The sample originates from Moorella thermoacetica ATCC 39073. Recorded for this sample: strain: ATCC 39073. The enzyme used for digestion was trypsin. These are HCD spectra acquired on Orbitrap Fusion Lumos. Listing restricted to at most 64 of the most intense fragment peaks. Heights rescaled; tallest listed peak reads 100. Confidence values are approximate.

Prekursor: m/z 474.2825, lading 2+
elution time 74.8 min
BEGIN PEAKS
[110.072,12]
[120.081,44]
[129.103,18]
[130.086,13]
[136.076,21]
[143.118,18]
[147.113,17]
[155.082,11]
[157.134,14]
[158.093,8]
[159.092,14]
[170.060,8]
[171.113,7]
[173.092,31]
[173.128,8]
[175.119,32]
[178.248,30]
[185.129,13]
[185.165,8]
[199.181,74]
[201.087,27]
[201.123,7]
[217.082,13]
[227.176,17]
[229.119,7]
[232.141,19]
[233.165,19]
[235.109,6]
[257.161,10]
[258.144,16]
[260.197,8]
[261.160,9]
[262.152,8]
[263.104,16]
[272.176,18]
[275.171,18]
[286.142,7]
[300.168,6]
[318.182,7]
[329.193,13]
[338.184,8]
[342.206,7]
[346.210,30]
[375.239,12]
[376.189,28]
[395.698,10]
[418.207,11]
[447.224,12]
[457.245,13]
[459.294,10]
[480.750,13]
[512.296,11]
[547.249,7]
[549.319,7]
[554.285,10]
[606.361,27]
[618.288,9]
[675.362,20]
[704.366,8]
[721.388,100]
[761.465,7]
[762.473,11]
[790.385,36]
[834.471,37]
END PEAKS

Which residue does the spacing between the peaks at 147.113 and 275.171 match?
Measured gap 128.058 versus residue mass 128.059: a match to glutamine (Q).

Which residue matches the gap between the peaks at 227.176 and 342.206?
The observed gap, 115.030, agrees with the residue mass of aspartate (D), 115.027.

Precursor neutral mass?
946.550 Da, found by subtracting 1.00728 from the m/z and multiplying the difference by 2.

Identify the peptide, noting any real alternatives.
LLDFLAQK - 99%

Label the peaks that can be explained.
147.113 (y1) | 275.171 (y2) | 346.210 (y3) | 459.294 (y4) | 606.361 (y5) | 721.388 (y6) | 834.471 (y7) | 227.176 (b2) | 342.206 (b3) | 129.103 (y1-H2O) | 130.086 (y1-NH3) | 257.161 (y2-H2O) | 258.144 (y2-NH3) | 704.366 (y6-NH3) | 199.181 (a2) | 376.189 (int LDF) | 447.224 (int DFLA) | 120.081 (imm. F)
Looks chimeric with: AELFGIDYHISR, 3+, precursor 474.25. Ions: 175.119 (y1) | 201.087 (b2) | 262.152 (y2) | 375.239 (y3) | 512.296 (y4) | 675.362 (y5) | 790.385 (y6)